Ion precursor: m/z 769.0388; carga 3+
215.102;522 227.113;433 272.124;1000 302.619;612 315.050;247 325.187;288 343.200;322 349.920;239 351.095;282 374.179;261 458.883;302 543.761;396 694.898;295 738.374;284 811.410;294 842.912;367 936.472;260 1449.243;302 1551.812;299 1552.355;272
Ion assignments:
b3: 272.124
b2: 215.102
y2: 227.113
y16(2+): 842.912
y3: 374.179
Call: VDGVSYGAQQGAM[+15.9949]EGRPIVFAH, 0.60
Precursor neutral mass: 2304.095 Da

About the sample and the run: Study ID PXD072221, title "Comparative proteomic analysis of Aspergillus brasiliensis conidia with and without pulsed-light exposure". The sample originates from Aspergillus brasiliensis CBS 101740. Recorded for this sample: strain: CBS 101740; material: conidia; treatment: pulsed light; dose: 1.24 J/cm2. Digest: trypsin. What were the spectra measured on? Q Exactive HF.